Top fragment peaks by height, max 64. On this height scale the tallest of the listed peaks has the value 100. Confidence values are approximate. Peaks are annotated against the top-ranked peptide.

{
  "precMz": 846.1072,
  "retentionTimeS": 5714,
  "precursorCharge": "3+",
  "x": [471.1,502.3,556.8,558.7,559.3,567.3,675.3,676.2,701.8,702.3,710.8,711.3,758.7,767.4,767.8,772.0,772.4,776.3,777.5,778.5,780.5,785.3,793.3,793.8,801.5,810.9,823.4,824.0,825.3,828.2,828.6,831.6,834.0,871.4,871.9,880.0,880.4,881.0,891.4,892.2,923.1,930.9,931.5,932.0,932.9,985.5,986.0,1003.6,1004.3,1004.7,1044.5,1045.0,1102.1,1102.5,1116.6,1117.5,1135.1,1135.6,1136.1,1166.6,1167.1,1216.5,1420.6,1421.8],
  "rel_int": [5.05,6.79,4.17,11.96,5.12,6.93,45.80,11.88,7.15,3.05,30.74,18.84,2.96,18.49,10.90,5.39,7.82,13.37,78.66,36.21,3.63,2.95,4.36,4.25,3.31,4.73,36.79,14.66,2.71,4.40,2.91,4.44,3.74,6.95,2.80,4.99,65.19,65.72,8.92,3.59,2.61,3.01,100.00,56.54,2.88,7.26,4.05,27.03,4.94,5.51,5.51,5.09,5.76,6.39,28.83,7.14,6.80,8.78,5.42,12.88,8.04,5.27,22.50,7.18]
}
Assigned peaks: {"675.3": "y5", "776.3": "y6", "891.4": "y7", "1420.6": "y9", "710.8": "y9++", "767.4": "y10++", "880.4": "y12++", "567.3": "b2", "777.5": "b4", "1003.6": "b6", "1116.6": "b7", "558.7": "b7++", "823.4": "b9++", "931.5": "b11++", "1044.5": "b13++", "1102.1": "b14++", "1166.6": "b15++", "676.2": "y5 M+1", "778.5": "b4 M+1", "892.2": "y7 M+1", "1117.5": "b7 M+1", "1421.8": "y9 M+1"}
First choice: [TMTpro]-DFPLPELPK[TMTpro]DTPEDEW (confidence 0.99)
Mods: a TMTpro tag on the N-terminus and a TMTpro tag on K9
Molecular formula: C105[13C]14H176N20[15N]4O36
Monoisotopic mass: 2535.3030 Da
Backbone bonds with an ion: 10 of 15
Protein: Xanthine dehydrogenase, molybdenum binding subunit (KY5_3098c, A0A291Q9C1)
Location: 424-439
Stretches of unproven order: D1-F2, P3-L4, P5-E6, P8-K9, P12-E13

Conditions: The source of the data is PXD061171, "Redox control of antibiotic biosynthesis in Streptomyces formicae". Sample: Streptomyces formicae. Conditions of this sample: material: whole-cell biomass; medium: SFM agar; time: 5 days growth. Enzymatic digestion was performed using trypsin. MS2 spectra: CID, acquired on Orbitrap Eclipse. The fragment scans are low resolution (about ±0.5 m/z).